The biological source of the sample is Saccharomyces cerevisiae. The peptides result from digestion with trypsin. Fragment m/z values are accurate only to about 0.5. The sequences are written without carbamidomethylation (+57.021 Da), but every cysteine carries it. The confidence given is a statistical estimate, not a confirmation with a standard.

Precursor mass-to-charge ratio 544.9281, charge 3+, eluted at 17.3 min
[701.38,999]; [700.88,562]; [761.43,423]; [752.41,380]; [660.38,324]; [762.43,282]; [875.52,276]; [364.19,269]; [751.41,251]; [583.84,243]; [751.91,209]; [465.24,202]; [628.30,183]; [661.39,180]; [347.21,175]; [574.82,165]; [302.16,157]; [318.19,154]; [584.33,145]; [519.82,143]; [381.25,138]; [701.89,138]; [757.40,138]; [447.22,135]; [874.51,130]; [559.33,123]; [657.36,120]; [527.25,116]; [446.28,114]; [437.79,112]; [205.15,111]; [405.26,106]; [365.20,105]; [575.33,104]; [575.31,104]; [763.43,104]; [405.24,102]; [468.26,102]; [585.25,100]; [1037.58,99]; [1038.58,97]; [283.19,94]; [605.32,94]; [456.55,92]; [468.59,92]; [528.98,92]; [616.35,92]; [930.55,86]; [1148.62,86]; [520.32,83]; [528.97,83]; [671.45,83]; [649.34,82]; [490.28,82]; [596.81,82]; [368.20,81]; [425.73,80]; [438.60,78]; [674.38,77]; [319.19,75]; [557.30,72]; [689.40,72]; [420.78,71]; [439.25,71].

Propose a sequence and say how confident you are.
- MTSFEYLTTHQFK (99%)

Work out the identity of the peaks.
205.15 = a2, 302.16 = b3-18, 381.25 = y6^2, 405.26 = y3-17, 437.79 = y7^2, 439.25 = a4, 528.98 = b9-18^2, 559.33 = y4, 583.84 = y9^2, 657.36 = y10^2, 660.38 = y5, 661.39 = y5 isotope, 700.88 = y11^2, 751.41 = y12^2, 761.43 = y6, 874.51 = y7, 1037.58 = y8

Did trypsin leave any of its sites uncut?
Count: 0.

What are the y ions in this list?
y4, y5, y6, y7, y8, y9, y10, y11 and y12.

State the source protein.
Glycerophosphocholine acyltransferase 1 (GPC1, P48236), residues 296 to 308.